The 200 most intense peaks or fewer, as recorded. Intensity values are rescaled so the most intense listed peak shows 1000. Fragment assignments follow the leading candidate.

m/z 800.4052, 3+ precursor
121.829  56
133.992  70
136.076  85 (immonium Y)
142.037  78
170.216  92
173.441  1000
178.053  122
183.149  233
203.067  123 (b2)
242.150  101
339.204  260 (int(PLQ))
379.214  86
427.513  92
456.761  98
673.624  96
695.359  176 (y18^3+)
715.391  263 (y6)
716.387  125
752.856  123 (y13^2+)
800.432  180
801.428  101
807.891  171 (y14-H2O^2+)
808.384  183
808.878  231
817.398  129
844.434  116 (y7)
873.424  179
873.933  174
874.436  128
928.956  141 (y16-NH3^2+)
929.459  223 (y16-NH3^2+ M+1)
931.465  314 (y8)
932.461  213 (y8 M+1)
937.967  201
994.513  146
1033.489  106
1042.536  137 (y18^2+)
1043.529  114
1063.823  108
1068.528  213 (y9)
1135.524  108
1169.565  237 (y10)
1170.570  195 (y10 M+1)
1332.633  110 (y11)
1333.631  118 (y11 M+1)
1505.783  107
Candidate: SDLPLQIQTAYTHSEGPWLSR, 0.99
Mods: none
Formula: C107H163N29O34
Backbone bonds with an ion: 9 of 20
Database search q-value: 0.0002
Source protein: Centrosome and spindle pole associated protein 1 (Cspp1, B2RX88)
Residues whose order the peaks leave open: S1-D2, P4-Q8, T9-A10, G16-R21

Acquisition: organism=Mus musculus. Digested with trypsin. The fragments were produced by HCD.